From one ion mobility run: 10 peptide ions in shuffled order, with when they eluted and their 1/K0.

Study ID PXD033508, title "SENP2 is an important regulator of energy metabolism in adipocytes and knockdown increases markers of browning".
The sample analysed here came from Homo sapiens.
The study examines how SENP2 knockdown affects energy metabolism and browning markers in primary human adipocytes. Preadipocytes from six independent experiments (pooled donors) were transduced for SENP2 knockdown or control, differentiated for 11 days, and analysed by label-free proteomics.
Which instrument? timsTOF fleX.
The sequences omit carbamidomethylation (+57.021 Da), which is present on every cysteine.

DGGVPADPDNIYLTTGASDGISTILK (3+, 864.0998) RT 63.7 min; 1/K0 = 1.054
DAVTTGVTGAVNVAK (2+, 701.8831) RT 23.8 min; 1/K0 = 1.013
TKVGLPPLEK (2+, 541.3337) RT 17.1 min; 1/K0 = 0.852
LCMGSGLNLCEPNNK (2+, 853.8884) RT 32.0 min; 1/K0 = 1.037
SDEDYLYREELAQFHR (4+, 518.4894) RT 38.7 min; 1/K0 = 0.772
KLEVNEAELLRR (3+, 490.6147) RT 23.1 min; 1/K0 = 0.776
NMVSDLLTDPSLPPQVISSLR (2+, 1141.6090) RT 79.0 min; 1/K0 = 1.246
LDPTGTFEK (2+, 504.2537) RT 14.0 min; 1/K0 = 0.815
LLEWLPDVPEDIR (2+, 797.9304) RT 67.8 min; 1/K0 = 1.020
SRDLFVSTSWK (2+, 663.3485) RT 31.2 min; 1/K0 = 0.936